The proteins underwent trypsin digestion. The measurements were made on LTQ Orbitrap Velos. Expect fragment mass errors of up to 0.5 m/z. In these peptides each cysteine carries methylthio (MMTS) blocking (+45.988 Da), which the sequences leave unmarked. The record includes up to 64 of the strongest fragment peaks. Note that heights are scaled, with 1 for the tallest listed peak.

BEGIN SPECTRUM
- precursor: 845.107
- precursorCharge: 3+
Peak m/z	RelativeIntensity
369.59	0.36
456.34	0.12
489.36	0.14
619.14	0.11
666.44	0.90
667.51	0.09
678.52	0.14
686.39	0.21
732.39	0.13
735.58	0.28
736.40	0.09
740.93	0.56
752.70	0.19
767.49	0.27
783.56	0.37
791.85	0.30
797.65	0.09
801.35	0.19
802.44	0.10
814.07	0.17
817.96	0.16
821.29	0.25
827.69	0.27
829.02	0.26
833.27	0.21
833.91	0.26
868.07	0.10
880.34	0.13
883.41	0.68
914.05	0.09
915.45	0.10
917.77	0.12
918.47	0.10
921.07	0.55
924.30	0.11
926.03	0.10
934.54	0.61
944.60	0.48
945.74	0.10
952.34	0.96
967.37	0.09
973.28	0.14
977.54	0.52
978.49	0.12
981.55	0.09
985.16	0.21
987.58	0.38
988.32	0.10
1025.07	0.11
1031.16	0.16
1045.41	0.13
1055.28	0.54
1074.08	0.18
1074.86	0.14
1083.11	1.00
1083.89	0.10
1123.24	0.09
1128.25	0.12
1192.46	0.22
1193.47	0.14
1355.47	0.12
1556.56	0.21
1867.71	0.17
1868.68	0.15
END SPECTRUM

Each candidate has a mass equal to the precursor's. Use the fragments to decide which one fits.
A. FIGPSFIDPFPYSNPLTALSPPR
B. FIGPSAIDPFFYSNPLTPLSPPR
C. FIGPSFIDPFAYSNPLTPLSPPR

Answer: B

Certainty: 99%
Ions assigned:
y(4): 456.34
y(9)(2+): 489.36
y(6): 666.44
y(6)+i: 667.51
b(12)(2+): 678.52
b(7): 686.39
y(7): 767.49
b(8): 801.35
b(8)+i: 802.44
b(15)(2+): 827.69
y(8) or b(9)-H2O: 880.34
y(16)-H2O(2+): 915.45
y(16)(2+): 924.30
b(17)(2+): 934.54
y(9): 977.54
y(9)+i: 978.49
b(10): 1045.41
b(20)-H2O(2+): 1074.08
b(20)(2+): 1083.11
y(21)-H2O(2+): 1128.25
b(11): 1192.46
b(11)+i: 1193.47
b(12): 1355.47
b(14): 1556.56